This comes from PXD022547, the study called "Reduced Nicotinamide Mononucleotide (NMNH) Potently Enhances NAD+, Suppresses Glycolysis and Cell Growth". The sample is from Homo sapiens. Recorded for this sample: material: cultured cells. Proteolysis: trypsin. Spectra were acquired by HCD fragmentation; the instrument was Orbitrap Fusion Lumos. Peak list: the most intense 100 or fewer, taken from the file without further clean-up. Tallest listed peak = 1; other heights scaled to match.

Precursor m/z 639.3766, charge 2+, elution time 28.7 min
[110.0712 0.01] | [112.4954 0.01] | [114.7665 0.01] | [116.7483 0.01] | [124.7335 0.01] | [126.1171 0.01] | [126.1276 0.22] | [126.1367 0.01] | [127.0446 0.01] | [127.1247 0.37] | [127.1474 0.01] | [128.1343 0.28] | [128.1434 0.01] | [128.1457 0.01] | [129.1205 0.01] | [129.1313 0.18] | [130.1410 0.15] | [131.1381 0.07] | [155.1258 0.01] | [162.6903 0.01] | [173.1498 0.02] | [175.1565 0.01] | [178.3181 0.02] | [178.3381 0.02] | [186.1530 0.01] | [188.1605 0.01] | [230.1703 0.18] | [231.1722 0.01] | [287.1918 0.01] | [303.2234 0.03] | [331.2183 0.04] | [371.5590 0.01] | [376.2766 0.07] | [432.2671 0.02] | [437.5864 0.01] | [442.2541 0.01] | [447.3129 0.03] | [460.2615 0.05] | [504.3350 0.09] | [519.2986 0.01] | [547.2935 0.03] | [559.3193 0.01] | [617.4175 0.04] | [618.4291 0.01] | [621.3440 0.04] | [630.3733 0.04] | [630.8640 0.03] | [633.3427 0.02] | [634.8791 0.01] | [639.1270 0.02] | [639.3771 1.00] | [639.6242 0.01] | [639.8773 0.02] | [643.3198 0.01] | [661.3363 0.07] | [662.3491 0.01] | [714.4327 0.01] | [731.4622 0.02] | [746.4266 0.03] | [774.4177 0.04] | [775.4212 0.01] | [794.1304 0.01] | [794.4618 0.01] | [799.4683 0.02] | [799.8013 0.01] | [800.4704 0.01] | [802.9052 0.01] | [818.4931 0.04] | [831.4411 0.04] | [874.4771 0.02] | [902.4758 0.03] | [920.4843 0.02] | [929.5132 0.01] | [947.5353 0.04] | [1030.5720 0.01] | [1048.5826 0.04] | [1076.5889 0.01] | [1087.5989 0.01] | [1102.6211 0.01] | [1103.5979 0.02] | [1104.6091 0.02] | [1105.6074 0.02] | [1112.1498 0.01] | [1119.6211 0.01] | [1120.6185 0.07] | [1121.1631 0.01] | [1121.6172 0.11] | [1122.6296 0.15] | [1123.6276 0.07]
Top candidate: (+229.16)-TESNLGAK(+229.16)
Confidence in the match: secure
Matched intensity: 78% | Bond coverage: 7 of 7 | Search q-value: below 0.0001 | Protein match: Large ribosomal subunit protein mL46 (MRPL46, Q9H2W6) | Residues: 223-230 | Stretches of unproven order: none
Peak annotations:
  126.1171 tag reporter
  126.1276 tag reporter
  126.1367 tag reporter
  127.1247 tag reporter
  128.1343 tag reporter
  129.1313 tag reporter
  130.1410 tag reporter
  131.1381 tag reporter
  230.1703 intact tag
  231.1722 intact tag isotope
  303.2234 a1+
  331.2183 b1+
  376.2766 y1+
  432.2671 a2+
  442.2541 b2-H2O+
  447.3129 y2+
  460.2615 b2+
  504.3350 y3+
  519.2986 a3+
  547.2935 b3+
  617.4175 y4+
  630.3733 precursor-H2O++
  630.8640 precursor-NH3++
  633.3427 a4+
  639.3771 precursor++
  639.8773 precursor++ isotope
  643.3198 b4-H2O+
  661.3363 b4+
  714.4327 y5-NH3+
  731.4622 y5+
  746.4266 a5+
  774.4177 b5+
  775.4212 b5+ isotope
  818.4931 y6+
  831.4411 b6+
  902.4758 b7+
  947.5353 y7+